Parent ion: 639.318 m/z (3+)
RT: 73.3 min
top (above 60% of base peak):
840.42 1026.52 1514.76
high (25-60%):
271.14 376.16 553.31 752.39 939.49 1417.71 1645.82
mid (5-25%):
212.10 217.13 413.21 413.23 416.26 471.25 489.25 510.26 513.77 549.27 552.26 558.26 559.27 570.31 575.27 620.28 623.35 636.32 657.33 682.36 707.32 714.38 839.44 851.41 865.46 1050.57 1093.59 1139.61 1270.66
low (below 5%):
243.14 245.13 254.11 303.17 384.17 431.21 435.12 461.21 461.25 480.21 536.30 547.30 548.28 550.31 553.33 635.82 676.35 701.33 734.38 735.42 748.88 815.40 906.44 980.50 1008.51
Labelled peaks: 303.17 is y2 | 416.26 is y3 | 553.31 is y4 | 682.36 is y5 | 840.42 is y7 | 939.49 is y8 | 1026.52 is y9 | 513.77 is y9^2 | 1139.61 is y10 | 570.31 is y10^2 | 1270.66 is y11 | 635.82 is y11^2 | 1417.71 is y12 | 1514.76 is y13 | 1645.82 is y14 | 549.27 is y14^3 | 271.14 is b3 | 536.30 is y4-NH3 | 461.25 is y8-H2O^2 | 1008.51 is y9-H2O | 748.88 is y13-H2O^2 | 254.11 is b3-NH3 | 384.17 is b4-H2O | 243.14 is a3 | 217.13 is PF-CO internal | 245.13 is PF internal | 376.16 is MPF internal | 489.25 is PFML internal
Best hit: NGVMPFMLSVSAEHLQR (99%)
Modifications: none; Formula: C83H134N24O24S2; Share of listed intensity explained: 72%; Bond coverage: 12 of 16; Observed mass: 1914.932 Da
Looks chimeric with: LALDIEIATYR, charge 2, m/z 639.35; its peaks: 413.23 is b4 | 510.26 is y4 | 623.35 is y5 | 752.39 is y6 | 980.50 is y8

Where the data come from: The sample material stems from Bos taurus. Sample conditions: strain: Holstein (donor dams); material: pooled embryos; setting: developed in vivo; time: 8-12 cell stage. Protease for the digest: trypsin. What were the spectra measured on? timsTOF Pro.